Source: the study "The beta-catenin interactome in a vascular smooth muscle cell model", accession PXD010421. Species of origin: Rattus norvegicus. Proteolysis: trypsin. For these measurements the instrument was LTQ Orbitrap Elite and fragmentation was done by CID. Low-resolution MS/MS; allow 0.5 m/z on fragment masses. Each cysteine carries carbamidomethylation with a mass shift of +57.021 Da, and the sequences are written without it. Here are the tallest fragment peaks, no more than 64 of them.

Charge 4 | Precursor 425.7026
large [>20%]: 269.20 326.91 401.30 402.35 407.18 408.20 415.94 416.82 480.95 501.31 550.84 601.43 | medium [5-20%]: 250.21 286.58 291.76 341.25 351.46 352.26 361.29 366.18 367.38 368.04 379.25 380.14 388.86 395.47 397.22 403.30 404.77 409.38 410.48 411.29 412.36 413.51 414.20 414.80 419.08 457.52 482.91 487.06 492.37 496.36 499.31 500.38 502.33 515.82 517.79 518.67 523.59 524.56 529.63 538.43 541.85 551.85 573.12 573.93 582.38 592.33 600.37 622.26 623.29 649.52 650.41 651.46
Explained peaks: 250.21 -> b5++ or y5++, 499.31 -> y5 or b5, 501.31 -> y9++, 550.84 -> y10++, 582.38 -> b6-H2O, 600.37 -> b6, 601.43 -> y11++ or b11++
Assignment: LKGEATVSFDDPPSAK and a calcium ion in place of two protons (+37.947 Da), position not fixed by the fragments
Est. probability: 90%
Also possible: nothing close
Precursor neutral mass: 1698.781 Da